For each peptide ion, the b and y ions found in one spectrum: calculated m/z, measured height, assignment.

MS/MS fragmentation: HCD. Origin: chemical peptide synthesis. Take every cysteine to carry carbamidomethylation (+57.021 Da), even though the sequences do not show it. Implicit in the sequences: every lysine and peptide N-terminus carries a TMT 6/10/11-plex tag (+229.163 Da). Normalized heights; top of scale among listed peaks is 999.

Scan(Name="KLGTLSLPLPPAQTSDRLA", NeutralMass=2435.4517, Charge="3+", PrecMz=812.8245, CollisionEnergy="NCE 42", mz=[203.139,281.153,294.218,350.760,359.240,379.270,429.794,474.267,479.751,486.336,528.278,529.852,561.299,586.394,587.428,634.921,662.347,700.512,757.534,790.405,858.581,861.442,958.495,971.665,1055.548,1058.697,1168.632,1171.781,1265.685,1465.801], intensity=[20,20,50,20,260,100,360,10,60,430,200,999,50,240,150,30,90,40,30,90,90,140,310,110,370,190,40,70,190,20], annotation=["y(2)","y(5)²⁺","b(1)²⁺","b(2)²⁺","y(3)","b(3)²⁺","b(4)²⁺","y(4)","y(9)²⁺","b(5)²⁺","y(10)²⁺","b(6)²⁺","y(5)","b(7)²⁺","b(1)","b(8)²⁺","y(6)","b(2)","b(3)","y(7)","b(4)","y(8)","y(9)","b(5)","y(10)","b(6)","y(11)","b(7)","y(12)","y(14)"])

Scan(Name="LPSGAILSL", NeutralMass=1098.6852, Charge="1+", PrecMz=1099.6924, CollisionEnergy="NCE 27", mz=[343.254,440.307,445.302,527.339,584.361,655.398,757.445,768.482,881.566,968.598], intensity=[879,50,10,120,100,440,999,779,729,370], annotation=["b(1)","b(2)","y(4)","b(3)","b(4)","b(5)","y(8)","b(6)","b(7)","b(8)"])

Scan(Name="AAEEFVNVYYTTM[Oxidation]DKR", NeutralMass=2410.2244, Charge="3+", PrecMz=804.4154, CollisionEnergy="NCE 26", mz=[175.119,266.692,301.207,324.206,372.244,498.771,501.287,532.377,580.303,630.330,661.834,768.390,777.398,876.466,891.458,955.980,990.509,996.535,1020.501,1056.020,1089.578,1119.064,1159.598,1252.641,1879.862], intensity=[50,999,90,30,40,30,40,40,20,80,40,120,270,110,40,60,100,40,50,80,80,50,30,60,50], annotation=["y(1)","y(2)²⁺","b(1)","y(3)²⁺","b(2)","y(6)²⁺","b(3)","y(2)","y(7)²⁺","b(4)","y(8)²⁺","y(10)²⁺","b(5)","b(6)","y(12)²⁺","y(13)²⁺","b(7)","y(6)","y(14)²⁺","y(15)²⁺","b(8)","b(15)²⁺","y(7)","b(9)","b(14)"])

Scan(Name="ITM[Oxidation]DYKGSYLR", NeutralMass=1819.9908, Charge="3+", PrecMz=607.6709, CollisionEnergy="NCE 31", mz=[175.119,343.254,444.302,558.324,595.320,613.846,615.838,642.357,685.873,706.364,739.879,767.405,823.947], intensity=[351,162,54,999,81,54,54,486,81,189,54,81,135], annotation=["y(1)","b(1)","b(2)","y(7)²⁺","y(5)","b(6)²⁺","y(8)²⁺","b(7)²⁺","b(8)²⁺","b(4)","y(10)²⁺","b(9)²⁺","b(10)²⁺"])

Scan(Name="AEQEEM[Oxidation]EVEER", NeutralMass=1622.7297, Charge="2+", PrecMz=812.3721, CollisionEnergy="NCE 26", mz=[175.119,304.162,430.250,816.394,1449.625], intensity=[999,500,500,500,500], annotation=["y(1)","y(2)","b(2)","b(5)","b(10)"])

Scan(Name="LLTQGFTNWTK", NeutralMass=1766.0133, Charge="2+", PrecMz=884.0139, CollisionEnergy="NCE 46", mz=[343.254,376.276,456.338,477.323,557.386,663.403,685.445,742.466,777.446,878.493,889.534,990.582,1082.583,1104.625], intensity=[999,330,460,230,190,90,120,170,40,30,50,20,20,30], annotation=["b(1)","y(1)","b(2)","y(2)","b(3)","y(3)","b(4)","b(5)","y(4)","y(5)","b(6)","b(7)","y(7)","b(8)"])

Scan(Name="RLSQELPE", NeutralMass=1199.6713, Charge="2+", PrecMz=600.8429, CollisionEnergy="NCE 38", mz=[148.060,245.113,357.727,358.197,386.271,422.248,478.790,499.355,527.316,586.387,714.446,843.489,956.573], intensity=[20,989,50,20,40,999,360,10,80,20,40,519,200], annotation=["y(1)","y(2)","b(4)²⁺","y(3)","b(1)","b(5)²⁺","b(6)²⁺","b(2)","b(7)²⁺","b(3)","b(4)","b(5)","b(6)"])

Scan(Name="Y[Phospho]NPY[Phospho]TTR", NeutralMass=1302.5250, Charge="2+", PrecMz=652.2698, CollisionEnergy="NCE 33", mz=[175.119,276.167,377.214,473.200,587.243,717.297,831.340,927.325,1028.373], intensity=[769,220,390,320,999,490,250,360,80], annotation=["y(1)","y(2)","y(3)","b(1)","b(2)","y(5)","y(6)","b(4)","b(5)"])

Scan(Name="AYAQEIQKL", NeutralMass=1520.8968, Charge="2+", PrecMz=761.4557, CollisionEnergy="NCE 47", mz=[301.207,464.271,489.360,535.308,617.418,663.366,730.502,792.409,859.545,905.493,1033.552,1058.641], intensity=[999,539,170,360,120,330,50,330,20,50,20,10], annotation=["b(1)","b(2)","y(2)","b(3)","y(3)","b(4)","y(4)","b(5)","y(5)","b(6)","b(7)","y(7)"])

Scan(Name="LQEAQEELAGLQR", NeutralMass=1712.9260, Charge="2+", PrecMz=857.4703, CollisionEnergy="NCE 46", mz=[175.119,303.178,343.254,416.262,471.313,473.283,544.320,600.355,657.404,671.393,786.447,799.451,915.489,928.494,1043.548,1057.536,1114.585,1170.620,1241.657,1243.628,1371.686], intensity=[979,170,959,60,759,180,190,999,260,629,160,490,50,360,30,340,130,60,20,30,20], annotation=["y(1)","y(2)","b(1)","y(3)","b(2)","y(4)","y(5)","b(3)","y(6)","b(4)","y(7)","b(5)","y(8)","b(6)","y(9)","b(7)","y(10)","b(8)","b(9)","y(11)","y(12)"])

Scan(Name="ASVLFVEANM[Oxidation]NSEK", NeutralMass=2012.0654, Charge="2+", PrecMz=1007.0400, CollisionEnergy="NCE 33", mz=[301.207,376.276,388.239,487.308,505.318,592.350,600.392,706.393,747.460,846.529,853.429,1038.509,1046.608,1160.651,1167.551,1266.620,1413.688,1526.772], intensity=[410,589,579,919,200,200,999,220,749,470,40,100,190,90,120,70,80,30], annotation=["b(1)","y(1)","b(2)","b(3)","y(2)","y(3)","b(4)","y(4)","b(5)","b(6)","y(5)","y(7)","b(8)","b(9)","y(8)","y(9)","y(10)","y(11)"])

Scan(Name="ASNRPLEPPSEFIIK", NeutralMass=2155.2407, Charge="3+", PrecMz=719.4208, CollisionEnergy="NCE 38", mz=[301.207,329.695,376.276,388.239,434.764,489.360,499.285,502.282,547.811,580.350,596.338,602.444,639.854,658.383,704.375,749.512,777.909,834.451,878.555,890.993,928.528,965.587,997.563,1062.640,1159.692,1407.743,1498.872,1554.811], intensity=[110,160,879,60,100,619,999,70,230,519,70,290,70,100,460,240,470,230,70,80,80,130,300,210,430,40,50,40], annotation=["b(1)","b(4)²⁺","y(1)","b(2)","b(6)²⁺","y(2)","b(7)²⁺","b(3)","b(8)²⁺","y(8)²⁺","b(9)²⁺","y(3)","b(10)²⁺","b(4)","b(11)²⁺","y(4)","b(12)²⁺","b(13)²⁺","y(5)","b(14)²⁺","y(14)²⁺","y(6)","b(7)","y(7)","y(8)","b(11)","y(11)","b(12)"])